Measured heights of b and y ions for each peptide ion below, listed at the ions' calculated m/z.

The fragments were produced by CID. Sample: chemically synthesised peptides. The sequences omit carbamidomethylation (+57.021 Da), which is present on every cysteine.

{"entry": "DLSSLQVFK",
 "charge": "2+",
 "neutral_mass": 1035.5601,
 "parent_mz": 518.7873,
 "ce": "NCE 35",
 "mass": [229.118, 294.181, 316.150, 317.700, 393.250, 403.182, 404.732, 461.274, 634.392, 644.325, 721.424, 743.393, 808.456, 890.462],
 "ab": [300, 130, 90, 20, 90, 30, 50, 30, 110, 40, 210, 100, 999, 70],
 "ann": ["b2", "y2", "b3", "y5^2", "y3", "b4", "y7^2", "y8^2", "y5", "b6", "y6", "b7", "y7", "b8"]}

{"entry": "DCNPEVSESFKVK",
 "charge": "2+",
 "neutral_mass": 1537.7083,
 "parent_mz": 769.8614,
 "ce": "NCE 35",
 "mass": [246.181, 276.065, 374.276, 390.108, 412.729, 521.345, 526.785, 575.311, 608.377, 616.203, 632.333, 647.274, 696.809, 712.348, 715.272, 737.419, 802.304, 824.451, 923.520, 931.346, 1018.378, 1052.562, 1149.615, 1165.447, 1263.658, 1293.542, 1392.610],
 "ab": [20, 270, 50, 110, 20, 50, 10, 220, 170, 70, 260, 20, 20, 789, 120, 300, 20, 619, 250, 30, 20, 110, 999, 20, 170, 20, 120],
 "ann": ["y2", "b2", "y3", "b3", "y7^2", "y4", "y9^2", "y10^2", "y5", "b5", "y11^2", "b11^2", "b12^2", "y12^2", "b6", "y6", "b7", "y7", "y8", "b8", "b9", "y9", "y10", "b10", "y11", "b11", "b12"]}

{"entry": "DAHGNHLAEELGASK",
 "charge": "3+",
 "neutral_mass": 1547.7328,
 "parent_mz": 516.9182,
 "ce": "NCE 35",
 "mass": [187.071, 234.145, 302.669, 316.630, 324.130, 362.203, 373.172, 408.691, 459.251, 473.212, 475.287, 495.195, 527.780, 537.734, 584.801, 594.276, 604.330, 613.312, 622.786, 632.254, 658.305, 681.842, 701.821, 733.373, 745.338, 804.410, 816.375, 917.494],
 "ab": [12, 35, 129, 223, 71, 118, 600, 364, 94, 294, 141, 59, 47, 200, 35, 59, 270, 423, 129, 553, 71, 223, 47, 458, 24, 999, 24, 82],
 "ann": ["b2", "y2", "y6^2", "b6^2", "b3", "y4", "b7^2", "b8^2", "y9^2", "b9^2", "y5", "b5", "y10^2", "b10^2", "y11^2", "b11^2", "y6", "y12^2", "b12^2", "b6", "b13^2", "y13^2", "b14^2", "y7", "b7", "y8", "b8", "y9"]}

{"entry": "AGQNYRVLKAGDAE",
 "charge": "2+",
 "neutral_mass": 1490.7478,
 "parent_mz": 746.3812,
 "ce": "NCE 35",
 "mass": [334.124, 371.167, 391.146, 451.746, 462.183, 515.793, 534.231, 551.312, 561.301, 579.823, 590.278, 618.323, 637.336, 672.855, 682.352, 690.332, 703.362, 710.863, 789.400, 802.430, 902.484, 958.532, 1030.579, 1101.616, 1121.595, 1235.638],
 "ab": [10, 20, 10, 20, 70, 40, 40, 350, 20, 130, 230, 50, 999, 240, 330, 140, 130, 80, 120, 30, 579, 50, 500, 110, 40, 30],
 "ann": ["y3", "b4", "y4", "b8^2", "y5", "b9^2", "b5", "b10^2", "y10^2", "b11^2", "y6", "y11^2", "b12^2", "b13^2", "y12^2", "b6", "y7", "y13^2", "b7", "y8", "b8", "y9", "b9", "b10", "y10", "y11"]}

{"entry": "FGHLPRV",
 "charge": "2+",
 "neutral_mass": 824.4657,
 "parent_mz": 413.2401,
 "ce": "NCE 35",
 "mass": [205.097, 311.195, 339.706, 342.156, 354.701, 371.240, 455.240, 484.324, 621.383, 678.405],
 "ab": [10, 999, 200, 200, 60, 400, 120, 280, 30, 10],
 "ann": ["b2", "y5^2", "y6^2", "b3", "b6^2", "y3", "b4", "y4", "y5", "y6"]}

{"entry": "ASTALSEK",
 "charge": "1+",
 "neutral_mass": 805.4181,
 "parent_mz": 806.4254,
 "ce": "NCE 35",
 "mass": [260.124, 276.155, 331.161, 363.187, 444.245, 476.271, 531.277, 547.309, 648.356, 660.320, 735.388],
 "ab": [30, 130, 130, 999, 190, 569, 110, 430, 440, 160, 100],
 "ann": ["b3", "y2", "b4", "y3", "b5", "y4", "b6", "y5", "y6", "b7", "y7"]}

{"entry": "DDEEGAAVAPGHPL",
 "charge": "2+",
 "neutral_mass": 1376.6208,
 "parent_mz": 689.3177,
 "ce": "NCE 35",
 "mass": [229.155, 366.214, 489.146, 520.288, 574.291, 575.244, 591.325, 617.205, 623.770, 631.804, 761.430, 787.310, 832.468, 858.348, 889.489, 955.400, 1018.532],
 "ab": [10, 20, 30, 999, 40, 20, 659, 90, 190, 20, 110, 460, 20, 739, 40, 10, 30],
 "ann": ["y2", "y3", "b4", "y5", "y12^2", "b12^2", "y6", "b6", "b13^2", "y13^2", "y8", "b8", "y9", "b9", "y10", "b10", "y11"]}

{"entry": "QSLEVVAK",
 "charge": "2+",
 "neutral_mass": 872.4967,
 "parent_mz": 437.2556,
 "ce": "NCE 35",
 "mass": [147.113, 216.098, 218.150, 317.218, 329.710, 373.226, 416.287, 545.329, 658.413, 727.398, 745.445],
 "ab": [110, 60, 420, 999, 130, 20, 779, 340, 190, 30, 40],
 "ann": ["y1", "b2", "y2", "y3", "y6^2", "y7^2", "y4", "y5", "y6", "b7", "y7"]}